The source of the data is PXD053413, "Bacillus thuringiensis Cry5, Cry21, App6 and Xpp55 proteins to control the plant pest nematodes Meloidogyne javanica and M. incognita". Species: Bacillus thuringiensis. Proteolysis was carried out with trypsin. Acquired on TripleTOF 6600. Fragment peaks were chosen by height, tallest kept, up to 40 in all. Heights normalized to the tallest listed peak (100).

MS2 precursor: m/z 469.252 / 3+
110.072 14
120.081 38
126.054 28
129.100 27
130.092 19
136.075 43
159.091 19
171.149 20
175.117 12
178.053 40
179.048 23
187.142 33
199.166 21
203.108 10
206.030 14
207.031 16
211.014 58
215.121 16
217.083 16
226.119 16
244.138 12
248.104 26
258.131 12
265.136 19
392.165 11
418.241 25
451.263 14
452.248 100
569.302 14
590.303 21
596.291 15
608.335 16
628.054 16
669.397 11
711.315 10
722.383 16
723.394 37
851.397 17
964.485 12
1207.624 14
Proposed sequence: VVDKINFGDGVSR [0.99]
PTMs: none | Calculated mass: 1404.7361 Da | Bond coverage: 6 of 12 | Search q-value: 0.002 | Observed mass: 1404.734 Da | Residues whose order the peaks leave open: D3-K4, F7-D9, G10-S12
Fragment ions: 175.117: y1, 418.241: y4, 851.397: y8, 964.485: y9, 1207.624: y11, 669.397: b6, 244.138: y2-H2O, 258.131: y5-H2O 2+, 171.149: a2, 120.081: immonium F